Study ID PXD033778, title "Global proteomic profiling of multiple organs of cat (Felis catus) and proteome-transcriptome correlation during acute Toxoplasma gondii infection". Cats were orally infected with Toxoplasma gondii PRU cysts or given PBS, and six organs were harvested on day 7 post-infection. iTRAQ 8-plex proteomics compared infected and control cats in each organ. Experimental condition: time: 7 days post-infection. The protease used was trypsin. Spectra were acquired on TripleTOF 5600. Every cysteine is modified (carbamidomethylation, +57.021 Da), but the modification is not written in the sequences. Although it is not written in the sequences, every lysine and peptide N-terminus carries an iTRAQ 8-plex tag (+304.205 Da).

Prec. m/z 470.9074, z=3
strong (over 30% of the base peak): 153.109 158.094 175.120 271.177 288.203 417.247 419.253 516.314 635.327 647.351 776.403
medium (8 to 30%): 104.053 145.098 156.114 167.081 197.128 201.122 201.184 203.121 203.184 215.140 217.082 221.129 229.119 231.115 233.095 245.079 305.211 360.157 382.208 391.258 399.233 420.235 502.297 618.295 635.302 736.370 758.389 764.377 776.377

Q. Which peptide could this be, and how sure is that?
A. NTDEMVELR
Est. probability: 99%

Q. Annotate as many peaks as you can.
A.
288.20: y2
419.25: b1
516.31: y4
175.12: y1
417.25: y3
647.35: y5
635.33: b3
158.09: y1-NH3
271.18: y2-NH3
776.40: y6
764.38: b4
203.12: MV-CO internal
229.12: VE internal
758.39: y6-H2O
217.08: TD internal
618.30: b3-NH3
502.30: b2-H2O
231.12: MV internal
399.23: y3-H2O
391.26: a1
245.08: DE internal
104.05: immonium M
305.21: tag ion
360.16: EMV internal
201.12: VE-CO internal

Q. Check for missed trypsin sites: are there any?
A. The peptide contains none.

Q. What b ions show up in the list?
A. b1, b3 and b4.

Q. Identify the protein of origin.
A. Heterogeneous nuclear ribonucleoprotein K (HNRNPK, A0ABI7WK84), residues 38 to 46.

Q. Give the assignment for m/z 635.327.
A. The ion b3 accounts for m/z 635.327: the first 3 residues (NTD), charge 1+.